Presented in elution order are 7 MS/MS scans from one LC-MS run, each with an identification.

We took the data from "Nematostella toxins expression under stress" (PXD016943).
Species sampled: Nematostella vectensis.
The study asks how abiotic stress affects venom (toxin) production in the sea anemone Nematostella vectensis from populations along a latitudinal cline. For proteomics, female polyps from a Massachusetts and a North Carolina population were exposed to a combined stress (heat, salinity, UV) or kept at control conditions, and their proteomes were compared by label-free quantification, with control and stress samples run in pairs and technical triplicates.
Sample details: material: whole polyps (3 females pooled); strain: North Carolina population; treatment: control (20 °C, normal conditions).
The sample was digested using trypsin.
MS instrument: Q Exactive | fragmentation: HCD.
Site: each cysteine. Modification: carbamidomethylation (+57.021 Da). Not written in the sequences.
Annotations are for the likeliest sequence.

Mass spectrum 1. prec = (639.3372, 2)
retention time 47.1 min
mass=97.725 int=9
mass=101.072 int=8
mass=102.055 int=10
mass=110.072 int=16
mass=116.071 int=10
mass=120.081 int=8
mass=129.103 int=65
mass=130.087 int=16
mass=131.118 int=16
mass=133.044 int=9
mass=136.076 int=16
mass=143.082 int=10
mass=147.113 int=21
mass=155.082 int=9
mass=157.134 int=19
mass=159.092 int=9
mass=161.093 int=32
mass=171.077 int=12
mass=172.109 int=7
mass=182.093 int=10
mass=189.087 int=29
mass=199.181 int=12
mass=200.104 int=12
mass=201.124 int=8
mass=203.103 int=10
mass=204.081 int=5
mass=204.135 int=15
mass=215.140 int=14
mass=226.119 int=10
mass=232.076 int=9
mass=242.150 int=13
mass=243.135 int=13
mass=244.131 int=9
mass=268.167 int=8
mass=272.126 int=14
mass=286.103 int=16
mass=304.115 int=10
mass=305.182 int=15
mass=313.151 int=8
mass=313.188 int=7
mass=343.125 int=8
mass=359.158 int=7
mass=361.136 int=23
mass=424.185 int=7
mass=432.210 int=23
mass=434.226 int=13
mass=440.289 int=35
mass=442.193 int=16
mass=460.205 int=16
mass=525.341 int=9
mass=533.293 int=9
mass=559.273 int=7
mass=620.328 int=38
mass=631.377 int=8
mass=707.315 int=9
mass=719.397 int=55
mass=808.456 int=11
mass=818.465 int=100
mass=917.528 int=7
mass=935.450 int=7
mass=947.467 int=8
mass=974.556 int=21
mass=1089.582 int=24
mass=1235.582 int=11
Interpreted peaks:
y1 +K 147.113
y3 +SA 305.182
y4 +E 434.226
y5 +V 533.293
y6 +S 620.328
y7 +V 719.397
y8 +V 818.465
y9 +V 917.528
y10 +G 974.556
y11 +D 1089.582
b2 +TS 189.087
b3 +D 304.115
b4 +G 361.136
b5 +V 460.205
b6 +V 559.273
y1-H2O 129.103
y1-NH3 130.087
y2-NH3 201.124
b2-H2O 171.077
b3-H2O 286.103
b4-H2O 343.125
b5-H2O 442.193
a2 161.093
a5 432.210
int. DGV 272.126
int. SDGV 359.158
imm. E 102.055
Peptide: TSDGVVVSVESAK
Conf.: firm, 99%
Alternative assignments: none close

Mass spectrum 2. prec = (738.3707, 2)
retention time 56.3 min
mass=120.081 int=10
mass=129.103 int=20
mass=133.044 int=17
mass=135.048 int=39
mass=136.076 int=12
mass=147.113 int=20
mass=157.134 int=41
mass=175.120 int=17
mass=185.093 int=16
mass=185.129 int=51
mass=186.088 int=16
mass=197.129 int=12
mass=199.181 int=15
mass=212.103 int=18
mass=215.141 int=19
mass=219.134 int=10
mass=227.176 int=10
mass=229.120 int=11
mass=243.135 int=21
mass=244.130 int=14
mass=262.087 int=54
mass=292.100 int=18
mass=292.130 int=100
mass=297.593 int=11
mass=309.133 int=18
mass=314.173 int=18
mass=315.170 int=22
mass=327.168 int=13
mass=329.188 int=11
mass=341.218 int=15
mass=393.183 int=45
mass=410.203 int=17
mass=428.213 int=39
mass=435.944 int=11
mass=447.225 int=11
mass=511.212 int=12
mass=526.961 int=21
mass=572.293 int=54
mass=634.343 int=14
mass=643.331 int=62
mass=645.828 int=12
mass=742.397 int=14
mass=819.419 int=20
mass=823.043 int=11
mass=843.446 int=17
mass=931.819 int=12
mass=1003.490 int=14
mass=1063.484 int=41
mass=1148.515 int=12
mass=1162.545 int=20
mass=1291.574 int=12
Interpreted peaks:
y1 +K 147.113
y6 634.343
y8 +GQ 819.419
y10 +DE 1063.484
y11 +V 1162.545
b2 +AL 185.129
b3 +E 314.173
y1-H2O 129.103
a2 157.134
Peptide: ALEVDEGQGSLETK
Conf.: good, 90%
Alternative assignments: none close

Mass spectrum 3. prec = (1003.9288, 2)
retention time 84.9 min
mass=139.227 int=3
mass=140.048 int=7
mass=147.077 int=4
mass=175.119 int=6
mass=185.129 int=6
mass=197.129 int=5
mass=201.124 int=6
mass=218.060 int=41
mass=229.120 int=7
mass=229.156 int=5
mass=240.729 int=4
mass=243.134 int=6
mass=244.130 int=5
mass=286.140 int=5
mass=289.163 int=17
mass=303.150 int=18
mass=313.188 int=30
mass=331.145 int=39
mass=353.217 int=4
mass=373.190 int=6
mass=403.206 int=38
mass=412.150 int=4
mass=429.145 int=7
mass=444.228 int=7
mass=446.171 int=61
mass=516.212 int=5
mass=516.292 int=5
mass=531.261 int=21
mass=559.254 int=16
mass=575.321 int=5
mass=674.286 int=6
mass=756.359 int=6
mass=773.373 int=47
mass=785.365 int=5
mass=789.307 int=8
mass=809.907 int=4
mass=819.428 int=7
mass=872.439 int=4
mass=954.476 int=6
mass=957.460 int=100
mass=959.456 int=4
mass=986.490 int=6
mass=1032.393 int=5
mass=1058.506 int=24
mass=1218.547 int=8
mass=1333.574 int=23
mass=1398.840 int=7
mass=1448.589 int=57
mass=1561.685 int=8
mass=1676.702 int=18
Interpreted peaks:
y1 +R 175.119
y3 +GG 289.163
y4 +N 403.206
y5 +I 516.292
y7 +PC 773.373
y9 +PS 957.460
y10 +T 1058.506
y11 +C 1218.547
y12 +D 1333.574
y13 +D 1448.589
y14 +I 1561.685
y15 +D 1676.702
b2 +CG 218.060
b3 +I 331.145
b4 +D 446.171
b5 +I 559.254
b6 +D 674.286
b7 +D 789.307
a3 303.150
a5 531.261
int. ID-CO 201.124
int. ID 229.120
int. GID 286.140
Peptide: CGIDIDDCTPSPCINGGR
Conf.: firm, 99%
Alternative assignments: none close

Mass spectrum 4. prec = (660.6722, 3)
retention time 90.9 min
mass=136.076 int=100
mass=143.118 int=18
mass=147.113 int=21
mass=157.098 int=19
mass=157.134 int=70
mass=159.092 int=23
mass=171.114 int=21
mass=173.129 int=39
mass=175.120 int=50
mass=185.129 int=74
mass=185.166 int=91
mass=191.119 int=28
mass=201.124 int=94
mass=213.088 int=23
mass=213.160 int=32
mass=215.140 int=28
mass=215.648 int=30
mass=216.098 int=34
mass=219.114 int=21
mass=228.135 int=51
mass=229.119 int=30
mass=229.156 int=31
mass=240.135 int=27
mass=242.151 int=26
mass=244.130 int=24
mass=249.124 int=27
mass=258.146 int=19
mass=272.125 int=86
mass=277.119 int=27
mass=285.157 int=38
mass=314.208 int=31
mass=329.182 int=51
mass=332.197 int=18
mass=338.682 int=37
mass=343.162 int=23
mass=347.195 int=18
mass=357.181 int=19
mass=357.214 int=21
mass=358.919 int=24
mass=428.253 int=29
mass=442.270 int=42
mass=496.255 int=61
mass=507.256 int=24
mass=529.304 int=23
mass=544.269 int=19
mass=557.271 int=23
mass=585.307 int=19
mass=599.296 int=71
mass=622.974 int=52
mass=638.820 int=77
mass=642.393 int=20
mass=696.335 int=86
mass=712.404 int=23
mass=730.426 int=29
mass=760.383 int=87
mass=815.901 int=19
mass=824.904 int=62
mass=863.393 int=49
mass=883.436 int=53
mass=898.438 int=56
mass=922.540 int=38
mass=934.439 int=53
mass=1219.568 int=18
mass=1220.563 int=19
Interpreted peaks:
y1 +R 175.120
y3 2+ +RV 215.648
y5 2+ +MD 338.682
y8 2+ +ISD 496.255
y11 2+ +GLD 638.820
y12 2+ +D 696.335
y13 2+ +K 760.383
y14 2+ +E 824.904
y15 2+ +F 898.438
y15 3+ 599.296
y16 3+ +A 622.974
b2 +LA 185.129
b3 +F 332.197
y14-H2O 2+ 815.901
a2 157.134
Peptide: LAFEKDGLDISDMDRVR
Conf.: firm, 99%
Alternative assignments: none close

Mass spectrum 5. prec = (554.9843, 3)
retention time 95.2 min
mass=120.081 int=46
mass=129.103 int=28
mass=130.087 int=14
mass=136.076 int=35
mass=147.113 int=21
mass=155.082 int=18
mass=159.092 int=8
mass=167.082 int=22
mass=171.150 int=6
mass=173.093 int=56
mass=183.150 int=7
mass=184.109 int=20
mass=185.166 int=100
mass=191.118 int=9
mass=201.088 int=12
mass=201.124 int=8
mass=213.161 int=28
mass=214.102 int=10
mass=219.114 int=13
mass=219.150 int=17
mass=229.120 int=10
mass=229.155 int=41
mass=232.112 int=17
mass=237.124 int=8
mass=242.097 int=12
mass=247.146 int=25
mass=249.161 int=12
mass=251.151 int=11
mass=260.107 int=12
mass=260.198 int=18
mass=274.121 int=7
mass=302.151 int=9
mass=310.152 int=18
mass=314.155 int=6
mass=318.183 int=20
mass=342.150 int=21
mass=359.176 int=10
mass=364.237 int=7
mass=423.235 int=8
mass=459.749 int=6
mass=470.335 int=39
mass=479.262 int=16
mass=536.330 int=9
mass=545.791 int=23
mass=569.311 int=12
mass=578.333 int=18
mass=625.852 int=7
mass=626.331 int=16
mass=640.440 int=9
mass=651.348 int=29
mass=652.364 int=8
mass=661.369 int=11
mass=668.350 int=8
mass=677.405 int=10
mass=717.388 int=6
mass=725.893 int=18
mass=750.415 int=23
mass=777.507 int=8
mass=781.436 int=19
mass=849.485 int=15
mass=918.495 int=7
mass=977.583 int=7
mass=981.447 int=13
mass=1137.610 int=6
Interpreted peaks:
y1 +K 147.113
y2 +L 260.198
y4 +PL 470.335
y6 +GI 640.440
y7 +H 777.507
y9 +AE 977.583
y10 +C 1137.610
y10 2+ 569.311
y11 2+ +L 625.852
y12 2+ +A 661.369
y13 2+ +E 725.893
b2 +LV 213.161
y1-H2O 129.103
y1-NH3 130.087
y12-H2O 2+ 652.364
b6-H2O 668.350
a2 185.166
Peptide: LVEALCAEHGIPLLK
Conf.: firm, 99%
Alternative assignments: none close

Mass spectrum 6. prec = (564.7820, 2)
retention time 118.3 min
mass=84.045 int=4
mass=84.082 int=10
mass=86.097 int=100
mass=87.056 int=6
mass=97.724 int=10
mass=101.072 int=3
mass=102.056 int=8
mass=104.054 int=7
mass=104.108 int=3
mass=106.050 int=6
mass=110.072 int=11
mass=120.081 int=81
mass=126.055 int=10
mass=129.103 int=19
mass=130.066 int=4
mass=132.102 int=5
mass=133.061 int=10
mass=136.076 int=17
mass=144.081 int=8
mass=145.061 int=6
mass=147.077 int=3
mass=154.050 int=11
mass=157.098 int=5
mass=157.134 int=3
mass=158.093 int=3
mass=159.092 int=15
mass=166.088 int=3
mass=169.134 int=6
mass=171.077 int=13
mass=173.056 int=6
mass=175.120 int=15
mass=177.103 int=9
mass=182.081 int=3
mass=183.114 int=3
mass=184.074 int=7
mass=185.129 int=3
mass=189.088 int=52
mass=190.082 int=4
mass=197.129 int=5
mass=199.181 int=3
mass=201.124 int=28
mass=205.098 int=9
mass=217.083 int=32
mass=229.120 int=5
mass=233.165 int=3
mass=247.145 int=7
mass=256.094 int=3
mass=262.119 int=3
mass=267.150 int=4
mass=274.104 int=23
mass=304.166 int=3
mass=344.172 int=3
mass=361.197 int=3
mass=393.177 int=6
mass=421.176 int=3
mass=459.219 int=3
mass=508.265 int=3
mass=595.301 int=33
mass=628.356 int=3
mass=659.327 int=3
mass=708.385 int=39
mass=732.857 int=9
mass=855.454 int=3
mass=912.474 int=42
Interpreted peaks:
y1 +R 175.120
y2 +W 361.197
y3 +F 508.265
y4 +S 595.301
y5 +L 708.385
y6 +F 855.454
y7 +G 912.474
b2 +SE 217.083
b3 +G 274.104
b4 +F 421.176
y1-NH3 158.093
y2-NH3 344.172
b3-H2O 256.094
a2 189.088
a4 393.177
int. GF-CO 177.103
int. LS-H2O 183.114
int. LS 201.124
int. GF 205.098
imm. E-H2O 84.045
imm. L/I 86.097
imm. E 102.056
imm. F 120.081
imm. W 159.092
Peptide: SEGFLSFWR
Conf.: firm, 99%
Alternative assignments: none close

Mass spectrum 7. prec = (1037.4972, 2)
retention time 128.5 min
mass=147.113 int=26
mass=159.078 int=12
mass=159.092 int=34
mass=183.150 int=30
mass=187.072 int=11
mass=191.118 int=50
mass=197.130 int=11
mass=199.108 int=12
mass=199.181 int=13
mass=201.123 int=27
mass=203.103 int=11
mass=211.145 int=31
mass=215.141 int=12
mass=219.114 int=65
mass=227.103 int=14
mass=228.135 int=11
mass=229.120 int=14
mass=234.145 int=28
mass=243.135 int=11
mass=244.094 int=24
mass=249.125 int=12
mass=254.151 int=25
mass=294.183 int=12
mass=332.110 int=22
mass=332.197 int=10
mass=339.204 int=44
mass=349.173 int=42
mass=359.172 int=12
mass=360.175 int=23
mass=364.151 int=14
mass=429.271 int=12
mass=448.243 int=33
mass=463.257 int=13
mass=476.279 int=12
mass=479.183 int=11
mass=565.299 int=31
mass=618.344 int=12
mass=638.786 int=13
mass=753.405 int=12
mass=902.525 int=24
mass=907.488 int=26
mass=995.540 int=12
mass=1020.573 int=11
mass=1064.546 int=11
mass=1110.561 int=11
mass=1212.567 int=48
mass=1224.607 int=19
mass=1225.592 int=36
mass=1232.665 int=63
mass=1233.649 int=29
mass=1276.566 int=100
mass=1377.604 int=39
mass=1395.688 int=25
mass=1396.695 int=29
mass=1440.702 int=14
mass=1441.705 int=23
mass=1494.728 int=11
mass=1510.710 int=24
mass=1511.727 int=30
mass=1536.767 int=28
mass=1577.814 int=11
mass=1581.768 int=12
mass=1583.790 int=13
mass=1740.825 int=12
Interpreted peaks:
y1 +K 147.113
y2 +F 294.183
y5 +GVD 565.299
y9 907.488
y10 +I 1020.573
y12 +PD 1232.665
y14 +FD 1494.728
b2 +FT 249.125
b3 +D 364.151
b4 +D 479.183
y15-H2O 1577.814
Peptide: FTDDTFDPDIGATIGVDFK
Conf.: firm, 99%
Alternative assignments: none close